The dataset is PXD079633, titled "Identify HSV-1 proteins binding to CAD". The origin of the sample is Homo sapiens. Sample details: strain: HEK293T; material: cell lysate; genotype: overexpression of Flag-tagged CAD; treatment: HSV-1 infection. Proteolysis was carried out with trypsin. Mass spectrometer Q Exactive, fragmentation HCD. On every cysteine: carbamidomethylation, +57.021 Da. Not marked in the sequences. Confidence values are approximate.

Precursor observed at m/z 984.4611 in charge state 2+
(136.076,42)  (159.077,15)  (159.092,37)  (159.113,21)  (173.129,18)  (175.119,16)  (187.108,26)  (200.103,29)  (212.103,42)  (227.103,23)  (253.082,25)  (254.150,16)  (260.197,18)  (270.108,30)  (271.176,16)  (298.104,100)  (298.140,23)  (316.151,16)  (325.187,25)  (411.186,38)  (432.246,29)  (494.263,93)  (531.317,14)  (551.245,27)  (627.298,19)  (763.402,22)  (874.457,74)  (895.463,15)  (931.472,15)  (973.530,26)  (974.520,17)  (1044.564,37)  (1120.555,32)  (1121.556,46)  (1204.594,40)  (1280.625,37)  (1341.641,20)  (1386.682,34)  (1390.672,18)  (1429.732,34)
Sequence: SVEFDWCAVGCIQQLR (almost certain)
Modifications: only the fixed ones | Monoisotopic mass: 1966.9030 Da | Matched intensity: 29% | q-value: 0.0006 | Cleavage: one end was not made by the enzyme
Matched peaks:
m/z 175.12: y(1)
m/z 874.46: y(7)
m/z 973.53: y(8)
m/z 1044.56: y(9)
m/z 1204.59: y(10)
m/z 1390.67: y(11)
m/z 187.11: b(2)
m/z 316.15: b(3)
m/z 271.18: y(2)-NH3
m/z 298.14: b(3)-H2O
m/z 159.11: a(2)
m/z 159.09: imm(W)